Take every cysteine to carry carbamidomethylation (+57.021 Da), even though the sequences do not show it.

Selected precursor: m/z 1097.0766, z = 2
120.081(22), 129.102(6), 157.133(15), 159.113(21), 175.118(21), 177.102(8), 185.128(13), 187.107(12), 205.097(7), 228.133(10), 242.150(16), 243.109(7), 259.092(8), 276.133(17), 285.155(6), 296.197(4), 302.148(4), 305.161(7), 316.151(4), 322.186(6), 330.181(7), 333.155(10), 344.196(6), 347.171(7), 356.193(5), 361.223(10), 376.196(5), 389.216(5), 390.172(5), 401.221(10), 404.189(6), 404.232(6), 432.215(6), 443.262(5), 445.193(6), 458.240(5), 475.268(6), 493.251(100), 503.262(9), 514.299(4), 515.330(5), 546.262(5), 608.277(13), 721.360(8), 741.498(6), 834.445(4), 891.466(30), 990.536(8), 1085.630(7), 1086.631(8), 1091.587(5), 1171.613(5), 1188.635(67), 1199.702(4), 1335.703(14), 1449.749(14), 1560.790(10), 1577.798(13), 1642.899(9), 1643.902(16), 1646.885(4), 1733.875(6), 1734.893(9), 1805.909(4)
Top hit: AIGFAGVQNFPTVGLIDGNFR (firm, 99%)
Modifications: none
Precursor error: +0.4 ppm
Source protein: TIM-barrel domain-containing protein (PMI0151, B4EU89)
Species: Proteus mirabilis
Observed mass: 2192.139 Da
Residues whose order the peaks leave open: A1-I2, A5-V7, G18-N19
Marked peaks: y4 (493.251) | y11 (1188.635) | y8 (891.466) | Imm-F (120.081) | y1 (175.118) | internal-GFA (276.133) | b3 (242.150) | a2 (157.133) | y12 (1335.703) | y13 (1449.749) | y5 (608.277) | b2 (185.128) | y14 (1577.798) | a4 (361.223) | y14-NH3 (1560.790) | internal-GFAG (333.155) | internal-VQ (228.133) | y9 (990.536) | y6 (721.360) | internal-GF-CO (177.102) | internal-GF (205.097) | internal-QN (243.109) | y2-NH3 (305.161) | y2 (322.186) | internal-GVQ (285.155) | y10 (1091.587) | y11-NH3 (1171.613) | b4 (389.216) | internal-AGVQ (356.193) | y7 (834.445)

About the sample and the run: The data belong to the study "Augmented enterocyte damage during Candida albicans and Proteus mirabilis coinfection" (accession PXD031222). The study covers Candida albicans and Proteus mirabilis HI4320. Digestion was done with trypsin. MS used: Q Exactive HF.